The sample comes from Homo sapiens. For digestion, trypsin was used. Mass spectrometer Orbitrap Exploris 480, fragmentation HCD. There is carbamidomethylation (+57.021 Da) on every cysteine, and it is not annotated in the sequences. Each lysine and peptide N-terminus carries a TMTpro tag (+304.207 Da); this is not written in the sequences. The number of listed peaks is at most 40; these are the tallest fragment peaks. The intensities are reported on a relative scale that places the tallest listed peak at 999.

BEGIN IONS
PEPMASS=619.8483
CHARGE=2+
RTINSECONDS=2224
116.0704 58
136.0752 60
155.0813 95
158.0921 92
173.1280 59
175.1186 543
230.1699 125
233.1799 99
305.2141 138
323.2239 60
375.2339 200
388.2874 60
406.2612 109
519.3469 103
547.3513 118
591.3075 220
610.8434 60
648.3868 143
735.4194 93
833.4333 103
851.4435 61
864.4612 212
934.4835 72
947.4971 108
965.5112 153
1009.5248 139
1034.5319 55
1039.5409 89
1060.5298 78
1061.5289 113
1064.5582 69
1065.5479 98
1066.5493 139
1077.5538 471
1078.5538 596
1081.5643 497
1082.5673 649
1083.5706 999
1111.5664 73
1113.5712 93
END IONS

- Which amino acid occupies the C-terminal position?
  Arginine, written R.

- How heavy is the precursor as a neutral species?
  Subtract 1.00728 from the m/z and multiply the result by 2: 1237.682 Da.

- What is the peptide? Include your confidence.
  TIESETVR
Confidence: 99%

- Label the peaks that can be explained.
  175.12 -> y1, 591.31 -> y5, 864.46 -> b5, 375.23 -> y3, 965.51 -> b6, 648.39 -> b3, 305.21 -> tag ion, 406.26 -> b1, 947.50 -> b6-H2O, 833.43 -> y7, 519.35 -> b2, 735.42 -> b4, 158.09 -> y1-NH3, 610.84 -> prec-H2O++